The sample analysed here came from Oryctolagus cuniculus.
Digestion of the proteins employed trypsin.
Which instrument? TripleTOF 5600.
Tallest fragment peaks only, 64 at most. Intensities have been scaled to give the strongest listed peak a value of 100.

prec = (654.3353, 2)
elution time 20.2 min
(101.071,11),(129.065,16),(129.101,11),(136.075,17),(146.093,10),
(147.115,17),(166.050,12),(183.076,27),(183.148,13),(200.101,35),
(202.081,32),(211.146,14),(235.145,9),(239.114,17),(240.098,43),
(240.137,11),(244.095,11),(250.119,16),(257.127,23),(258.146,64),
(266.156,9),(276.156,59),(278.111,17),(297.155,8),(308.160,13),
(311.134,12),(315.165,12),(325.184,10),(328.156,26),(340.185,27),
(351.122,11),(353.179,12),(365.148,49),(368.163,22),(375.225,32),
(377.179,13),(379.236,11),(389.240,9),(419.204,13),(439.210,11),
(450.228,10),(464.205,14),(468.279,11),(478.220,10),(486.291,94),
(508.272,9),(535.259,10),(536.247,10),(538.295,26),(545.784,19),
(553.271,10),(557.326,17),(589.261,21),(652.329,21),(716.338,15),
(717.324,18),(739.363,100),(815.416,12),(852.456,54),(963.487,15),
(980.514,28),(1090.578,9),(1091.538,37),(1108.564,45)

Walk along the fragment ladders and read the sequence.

Precursor at m/z 654.3353 and 2+, hence neutral mass 1306.656 Da.

Starting from water plus a proton (19.018), the y series reads from the C-terminus:
y1 147.115: +128.097 = K
y2 276.156: +129.041 = E
y3 375.225: +99.069 = V
y4 538.295: +163.070 = Y
y5 652.329: +114.034 = N
y6 739.363: +87.034 = S
y7 852.456: +113.093 = L/I
y8 980.514: +128.058 = Q
y9 1108.564: +128.050 = Q
Delta mass, final y ion to intact peptide (MH+): 199.10 = possibly A + Q

Reading from the N-terminal end, the b series starts at a proton (1.007):
b2 200.101: +199.094 = possibly A + Q
b3 328.156: +128.055 = Q

Sequence with mass gaps: <199.094>QQLSNYVEK. Mass does not tell L from I, so L stands for either.

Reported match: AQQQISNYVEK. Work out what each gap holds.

AQ weighs 199.096, for the gap of 199.094.
The peptide's calculated mass is 1306.652 Da.

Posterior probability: 99%
Marked peaks: y(6) at 739.363, y(2)-H2O at 258.146, y(2) at 276.156, y(7) at 852.456, int. SNY at 365.148, y(9) at 1108.564, y(9)-NH3 at 1091.538, b(2) at 200.101, y(3) at 375.225, int. SN at 202.081, y(8) at 980.514, b(2)-NH3 at 183.076, b(3) at 328.156, y(4) at 538.295, int. QQ at 257.127, y(5) at 652.329, y(9)-H2O(2+) at 545.784, Y immonium at 136.075, y(1) at 147.115, y(8)-NH3 at 963.487, b(3)-NH3 at 311.134, int. ISN at 315.165, Q immonium at 101.071, y(1)-H2O at 129.101, int. ISN-H2O at 297.155